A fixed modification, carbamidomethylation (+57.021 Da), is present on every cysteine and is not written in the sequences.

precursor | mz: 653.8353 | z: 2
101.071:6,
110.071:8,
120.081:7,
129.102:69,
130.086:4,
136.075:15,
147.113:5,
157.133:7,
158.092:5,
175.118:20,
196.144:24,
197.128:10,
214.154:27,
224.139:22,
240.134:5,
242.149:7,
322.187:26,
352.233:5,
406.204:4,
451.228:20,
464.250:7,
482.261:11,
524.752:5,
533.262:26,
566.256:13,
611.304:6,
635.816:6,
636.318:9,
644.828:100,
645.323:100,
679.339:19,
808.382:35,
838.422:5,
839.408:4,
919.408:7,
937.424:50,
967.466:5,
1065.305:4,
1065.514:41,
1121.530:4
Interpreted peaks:
y1: 175.118
y2: 322.187
y3: 451.228
y4: 566.256
y5: 679.339
y6: 808.382
y7: 937.424
y8: 1065.514
y8 2+: 533.262
b2: 242.149
y1-NH3: 158.092
y7-H2O: 919.408
y8-NH3 2+: 524.752
b2-H2O: 224.139
b3-H2O: 352.233
b4-NH3: 482.261
b5-NH3: 611.304
b7-H2O: 838.422
b7-NH3: 839.408
b8-H2O: 967.466
a1: 101.071
a2: 214.154
precursor-H2O 2+: 644.828
precursor-NH3 2+: 645.323
F immonium: 120.081
Top candidate: QLKEEIDEFR - 0.99
Mass error: -0.3 ppm
Explained intensity: 76%
Cleavages seen: 8 of 9
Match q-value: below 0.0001
Source protein: Uncharacterized protein (AXG93_4751s1330, A0A176VHF4)
Position in protein: 653-662
Organism: Marchantia polymorpha
Measured neutral mass: 1305.656 Da

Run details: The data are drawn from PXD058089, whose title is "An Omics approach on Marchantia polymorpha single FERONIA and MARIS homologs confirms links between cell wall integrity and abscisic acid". Sample organism: Marchantia polymorpha. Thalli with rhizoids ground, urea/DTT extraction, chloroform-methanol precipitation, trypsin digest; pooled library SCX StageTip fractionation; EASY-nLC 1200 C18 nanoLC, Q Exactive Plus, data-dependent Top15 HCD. Sample details: run type: fraction series; material: thallus with rhizoids; pooled conditions: Tak-1, Tak-2, Mpfer-1, Mpmri-1; extract: strong cation exchange fractionation; fraction: SCX fraction 8. The digesting enzyme was trypsin. Tandem mass spectra were obtained on Q Exactive Plus by means of HCD fragmentation.